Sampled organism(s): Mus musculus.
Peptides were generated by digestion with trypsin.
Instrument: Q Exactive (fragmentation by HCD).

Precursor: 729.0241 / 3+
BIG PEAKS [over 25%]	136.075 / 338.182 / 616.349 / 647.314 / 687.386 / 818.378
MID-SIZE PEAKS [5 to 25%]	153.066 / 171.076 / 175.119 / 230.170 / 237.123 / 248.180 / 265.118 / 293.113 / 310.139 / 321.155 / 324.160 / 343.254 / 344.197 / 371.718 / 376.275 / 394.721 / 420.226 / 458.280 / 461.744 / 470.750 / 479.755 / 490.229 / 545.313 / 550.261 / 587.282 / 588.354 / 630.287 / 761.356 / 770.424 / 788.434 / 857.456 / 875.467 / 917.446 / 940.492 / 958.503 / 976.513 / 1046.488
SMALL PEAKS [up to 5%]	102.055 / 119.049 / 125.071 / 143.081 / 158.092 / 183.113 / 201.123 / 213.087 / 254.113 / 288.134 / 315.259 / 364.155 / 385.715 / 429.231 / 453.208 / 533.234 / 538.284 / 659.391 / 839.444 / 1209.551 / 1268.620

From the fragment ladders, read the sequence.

Precursor (3+) at m/z 729.0241: neutral mass 2184.050 Da.

y series, C-terminal residue first, counted from water plus a proton (19.018):
y1 175.119: +156.101 = R
y2 338.182: +163.063 = Y
y3 453.208: +115.026 = D
y4 550.261: +97.053 = P
y5 647.314: +97.053 = P
y6 761.356: +114.042 = N
y7 818.378: +57.022 = G
y8 917.446: +99.068 = V
y9 1046.488: +129.042 = E
y10 1209.551: +163.063 = Y
Last y -> MH+ (whole peptide): 975.51 = a gap that this step does not resolve

b series, read from the N-terminus, beginning at a proton (1.007):
b1 343.254: +342.247 = L/I with the terminal +229.16
b2 458.280: +115.026 = D
b3 545.313: +87.033 = S
b4 616.349: +71.036 = A
b5 687.386: +71.037 = A
b6 788.434: +101.048 = T
b7 875.467: +87.033 = S
b8 976.513: +101.046 = T
b10 1268.620: +292.107 = a gap that could be E + Y

The peptide matched here is (tmt)-IDSAATSTYEVGNPPDYR; its mass is calculated as 2184.054 Da. The ladders do not distinguish L from I.

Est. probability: 99%
Identified fragments: 102.055 -> Imm-E, 136.075 -> Imm-Y, 143.081 -> int. AA, 158.092 -> y1-NH3, 175.119 -> y1, 213.087 -> int. PD, 230.170 -> cleaved tag, 237.123 -> int. TY-CO, 265.118 -> int. TY, 293.113 -> int. YE, 310.139 -> int. PPD, 315.259 -> a1, 321.155 -> y2-NH3, 324.160 -> y5++, 338.182 -> y2, 343.254 -> b1, 453.208 -> y3, 458.280 -> b2, 533.234 -> y4-NH3, 545.313 -> b3, 550.261 -> y4, 588.354 -> a4, 616.349 -> b4, 630.287 -> y5-NH3, 647.314 -> y5, 659.391 -> a5, 687.386 -> b5, 761.356 -> y6, 770.424 -> b6-H2O, 788.434 -> b6, 818.378 -> y7, 857.456 -> b7-H2O, 875.467 -> b7, 917.446 -> y8, 958.503 -> b8-H2O, 976.513 -> b8, 1046.488 -> y9, 1209.551 -> y10, 1268.620 -> b10